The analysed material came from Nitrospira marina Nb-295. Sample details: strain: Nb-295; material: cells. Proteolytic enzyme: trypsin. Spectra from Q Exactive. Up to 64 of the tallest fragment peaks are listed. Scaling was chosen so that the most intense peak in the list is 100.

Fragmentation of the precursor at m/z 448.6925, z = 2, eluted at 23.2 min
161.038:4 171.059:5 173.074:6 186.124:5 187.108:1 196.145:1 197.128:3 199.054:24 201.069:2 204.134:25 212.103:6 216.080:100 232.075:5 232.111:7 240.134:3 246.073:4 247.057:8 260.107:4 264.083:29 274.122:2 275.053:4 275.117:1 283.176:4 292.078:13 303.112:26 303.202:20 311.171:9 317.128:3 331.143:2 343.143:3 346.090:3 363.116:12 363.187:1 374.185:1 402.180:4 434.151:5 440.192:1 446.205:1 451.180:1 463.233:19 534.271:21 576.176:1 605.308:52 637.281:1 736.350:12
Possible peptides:
1. C[+57.0215]MAAC[+57.0215]VGK, 0.99
Backbone bonds with an ion: 6 of 7
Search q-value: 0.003
Measured neutral mass: 895.370 Da
Ions assigned:
186.12  y2-H2O
187.11  y2-NH3
204.13  y2
232.08  internal AC[+57.0215]
232.11  internal C[+57.0215]V-CO
260.11  internal C[+57.0215]V
264.08  a2
274.12  internal MAA
292.08  b2
303.11  internal AAC[+57.0215]
303.20  y3
317.13  internal C[+57.0215]VG
331.14  internal AC[+57.0215]V
363.12  b3
402.18  internal AAC[+57.0215]V
434.15  b4
446.21  y4-NH3
463.23  y4
534.27  y5
576.18  b5-H2O
605.31  y6
736.35  y7